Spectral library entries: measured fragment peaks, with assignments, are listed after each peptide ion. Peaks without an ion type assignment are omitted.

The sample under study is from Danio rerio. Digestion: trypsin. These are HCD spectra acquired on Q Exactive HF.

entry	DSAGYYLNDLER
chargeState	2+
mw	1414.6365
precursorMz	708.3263
mass/charge | RelativeIntensity | label
175.071 | 89 | a2
175.119 | 148 | y1
185.056 | 192 | b2-H2O
203.065 | 114 | b2
256.093 | 220 | b3-H2O
304.164 | 85 | y2
331.124 | 251 | b4
417.242 | 146 | y3
466.192 | 66 | a5
494.188 | 80 | b5
646.315 | 380 | y5
759.398 | 507 | y6
922.463 | 1000 | y7
1085.524 | 210 | y8
1142.541 | 404 | y9
1213.576 | 89 | y10
Chance of being right: 0.99

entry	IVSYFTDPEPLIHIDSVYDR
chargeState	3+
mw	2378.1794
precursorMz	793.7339
mass/charge | RelativeIntensity | label
159.112 | 131 | internal VS-CO
175.119 | 219 | y1
185.165 | 898 | a2
187.108 | 113 | internal VS
199.108 | 125 | internal PE-CO
213.161 | 464 | b2
223.109 | 214 | internal SY-CO
227.103 | 151 | internal PE
229.119 | 116 | internal ID
251.103 | 195 | internal SY
282.178 | 114 | b3-H2O
300.192 | 117 | b3
324.231 | 115 | internal PLI
398.169 | 162 | internal SYF
639.305 | 187 | y5
664.353 | 765 | y11++
754.335 | 209 | y6
777.401 | 1000 | y13++
834.914 | 181 | y14++
867.433 | 153 | y7
885.432 | 335 | y15++
958.974 | 220 | y16++
1004.476 | 625 | y8
1040.511 | 162 | y17++
1084.024 | 257 | y18++
1117.571 | 172 | y9
1327.691 | 345 | y11
1553.792 | 151 | y13
Chance of being right: 0.99

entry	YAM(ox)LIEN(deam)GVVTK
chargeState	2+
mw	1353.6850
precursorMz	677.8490
mass/charge | RelativeIntensity | label
207.112 | 449 | a2
235.108 | 394 | b2
248.160 | 452 | y2
261.126 | 248 | internal M(ox)L
347.225 | 261 | y3
382.142 | 803 | b3
495.228 | 389 | b4
503.319 | 394 | y5
618.342 | 592 | y6
729.387 | 383 | y7-H2O
747.390 | 1000 | y7
860.468 | 806 | y8
973.551 | 729 | y9
Chance of being right: 0.99